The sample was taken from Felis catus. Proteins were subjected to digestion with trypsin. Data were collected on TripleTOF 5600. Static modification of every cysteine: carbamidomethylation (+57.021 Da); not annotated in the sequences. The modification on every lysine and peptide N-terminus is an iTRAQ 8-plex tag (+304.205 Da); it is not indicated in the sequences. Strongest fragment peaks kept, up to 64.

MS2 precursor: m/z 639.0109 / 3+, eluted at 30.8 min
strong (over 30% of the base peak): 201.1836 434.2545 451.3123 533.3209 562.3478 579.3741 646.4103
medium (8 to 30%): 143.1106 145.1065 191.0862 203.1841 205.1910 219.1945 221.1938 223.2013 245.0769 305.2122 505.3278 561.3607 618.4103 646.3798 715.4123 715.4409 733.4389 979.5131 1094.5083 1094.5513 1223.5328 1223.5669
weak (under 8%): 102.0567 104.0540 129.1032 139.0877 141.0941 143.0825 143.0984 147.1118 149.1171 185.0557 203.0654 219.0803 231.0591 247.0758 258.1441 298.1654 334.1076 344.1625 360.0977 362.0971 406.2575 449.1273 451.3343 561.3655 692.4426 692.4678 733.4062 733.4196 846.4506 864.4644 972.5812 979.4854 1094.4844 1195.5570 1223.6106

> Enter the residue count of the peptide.
Number of residues: 11.

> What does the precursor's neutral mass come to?
1914.011 Da, the result of (m/z minus 1.00728) times 3.

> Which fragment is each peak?
mz,ion
451.3123,y1
579.3741,y2
692.4678,y3
434.2545,b1
533.3209,b2
646.4103,b3
733.4389,b4
864.4644,b5
979.5131,b6
1094.5513,b7
1223.5669,b8
561.3655,y2-H2O
562.3478,y2-NH3
715.4409,b4-H2O
406.2575,a1
505.3278,a2
618.4103,a3
191.0862,int SM-CO
203.0654,int DD-CO
219.0803,int SM
231.0591,int DD
245.0769,int DE
247.0758,int MD
334.1076,int SMD
104.0540,Imm-M
305.2122,tag ion

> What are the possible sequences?
- EVLSMDDEIQK, 0.99

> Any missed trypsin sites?
The peptide contains none.

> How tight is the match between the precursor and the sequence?
The calculated m/z is 639.0149, so the error is -6.3 ppm.

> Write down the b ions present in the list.
b1, b2, b3, b4, b5, b6, b7 and b8.